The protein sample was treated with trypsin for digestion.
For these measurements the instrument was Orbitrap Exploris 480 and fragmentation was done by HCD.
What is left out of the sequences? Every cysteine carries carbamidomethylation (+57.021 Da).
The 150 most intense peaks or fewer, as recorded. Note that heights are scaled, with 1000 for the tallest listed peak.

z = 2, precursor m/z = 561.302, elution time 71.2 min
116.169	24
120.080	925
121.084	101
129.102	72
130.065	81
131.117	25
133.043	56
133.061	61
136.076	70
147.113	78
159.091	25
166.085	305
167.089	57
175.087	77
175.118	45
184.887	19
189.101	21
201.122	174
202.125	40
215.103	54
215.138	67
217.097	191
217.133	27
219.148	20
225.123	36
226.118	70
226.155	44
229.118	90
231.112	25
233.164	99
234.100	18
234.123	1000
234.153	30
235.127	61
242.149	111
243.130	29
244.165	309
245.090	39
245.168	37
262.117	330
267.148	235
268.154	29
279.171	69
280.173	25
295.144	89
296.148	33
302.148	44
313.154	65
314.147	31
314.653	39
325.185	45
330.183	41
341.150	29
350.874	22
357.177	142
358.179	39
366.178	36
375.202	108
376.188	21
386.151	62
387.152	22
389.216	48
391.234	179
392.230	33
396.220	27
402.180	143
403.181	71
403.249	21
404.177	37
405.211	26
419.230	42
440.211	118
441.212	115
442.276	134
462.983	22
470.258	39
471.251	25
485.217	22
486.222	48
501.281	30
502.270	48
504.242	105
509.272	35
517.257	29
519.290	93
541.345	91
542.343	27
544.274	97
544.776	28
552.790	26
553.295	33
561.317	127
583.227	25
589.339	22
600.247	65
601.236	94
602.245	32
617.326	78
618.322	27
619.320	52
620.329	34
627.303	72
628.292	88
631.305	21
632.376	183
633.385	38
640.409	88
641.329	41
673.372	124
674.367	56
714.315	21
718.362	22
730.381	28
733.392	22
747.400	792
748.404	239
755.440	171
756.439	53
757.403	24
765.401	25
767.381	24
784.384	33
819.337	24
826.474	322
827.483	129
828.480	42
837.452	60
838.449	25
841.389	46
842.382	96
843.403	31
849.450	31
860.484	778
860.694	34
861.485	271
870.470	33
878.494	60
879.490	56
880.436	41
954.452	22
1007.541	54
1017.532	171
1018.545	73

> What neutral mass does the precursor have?
1120.589 Da, which is the difference m/z − 1.00728 multiplied by 2.

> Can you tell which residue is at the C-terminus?
Lysine (K).

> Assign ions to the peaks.
| m/z | ion |
|---|---|
| 147.113 | y1 +K |
| 244.165 | y2 +P |
| 391.234 | y3 +F |
| 519.290 | y4 +Q |
| 632.376 | y5 +I |
| 747.400 | y6 +D |
| 860.484 | y7 +I |
| 1007.541 | y8 +F |
| 262.117 | b2 +NF |
| 375.202 | b3 +I |
| 129.102 | y1-H2O |
| 226.155 | y2-H2O |
| 501.281 | y4-H2O |
| 502.270 | y4-NH3 |
| 730.381 | y6-NH3 |
| 245.090 | b2-NH3 |
| 234.123 | a2 |
| 552.790 | parent-NH3++ |
| 201.122 | int(ID-CO) |
| 229.118 | int(ID) |
| 242.149 | int(IQ) |
| 357.177 | int(DIQ) |
| 376.188 | int(FID) |
| 389.216 | int(IQF) |
| 470.258 | int(IDIQ) |
| 504.242 | int(DIQF) |
| 120.080 | Imm-F |
| 121.084 | Imm-F isotope |
| 202.125 | int(ID-CO) isotope |
| 235.127 | a2 isotope |
| 245.168 | y2 isotope |
| 358.179 | int(DIQ) isotope |
| 553.295 | parent-NH3++ isotope |
| 633.385 | y5 isotope |
| 748.404 | y6 isotope |
| 861.485 | y7 isotope |

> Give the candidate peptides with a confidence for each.
NFIDIQFPK
Confidence: confident
Other possibilities: n/a

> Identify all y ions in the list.
y1, y2, y3, y4, y5, y6, y7 and y8.